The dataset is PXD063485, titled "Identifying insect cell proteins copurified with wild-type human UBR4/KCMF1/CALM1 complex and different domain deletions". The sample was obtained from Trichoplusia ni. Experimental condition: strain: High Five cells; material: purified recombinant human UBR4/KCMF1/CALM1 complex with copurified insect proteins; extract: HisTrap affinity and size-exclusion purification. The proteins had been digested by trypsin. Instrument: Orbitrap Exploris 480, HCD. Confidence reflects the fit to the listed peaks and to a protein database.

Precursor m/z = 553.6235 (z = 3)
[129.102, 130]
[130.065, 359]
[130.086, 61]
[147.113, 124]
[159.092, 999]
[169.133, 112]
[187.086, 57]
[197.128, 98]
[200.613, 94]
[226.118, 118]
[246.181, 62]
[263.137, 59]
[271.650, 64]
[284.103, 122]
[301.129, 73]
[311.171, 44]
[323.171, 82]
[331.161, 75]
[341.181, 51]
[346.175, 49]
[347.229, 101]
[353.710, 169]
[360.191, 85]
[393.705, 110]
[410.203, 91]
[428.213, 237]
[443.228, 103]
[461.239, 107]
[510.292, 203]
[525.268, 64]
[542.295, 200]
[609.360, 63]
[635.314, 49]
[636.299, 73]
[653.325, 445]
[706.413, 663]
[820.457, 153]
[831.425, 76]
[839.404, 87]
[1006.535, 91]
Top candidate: KDSPPQWNPVYTVK - 99%
Modified residues: none
Molecular formula: C77H115N19O22
Monoisotopic mass: 1657.8464 Da
Mass error: +1.4 ppm
From protein: Digestive cysteine proteinase 2 (LOC113494464, A0A7E5VJZ2)
Protein positions: 19-32
Protein's organism: Trichoplusia ni
Order taken from the database: K1-S3
Marked peaks: y1 = 147.11 | y2 = 246.18 | y3 = 347.23 | y4 = 510.29 | y5 = 609.36 | y6 = 706.41 | y6²⁺ = 353.71 | y7 = 820.46 | y8 = 1006.54 | b3 = 331.16 | b4 = 428.21 | b5 = 525.27 | b5²⁺ = 263.14 | b6 = 653.33 | b7 = 839.40 | y1-H2O = 129.10 | y1-NH3 = 130.09 | b2-H2O = 226.12 | b4-H2O = 410.20 | b6-H2O = 635.31 | b6-NH3 = 636.30 | int. PV-CO = 169.13 | int. PV = 197.13 | int. WN = 301.13 | int. NPV = 311.17 | int. PPQ = 323.17 | int. PVY = 360.19 | int. PVYT = 461.24 | imm W = 159.09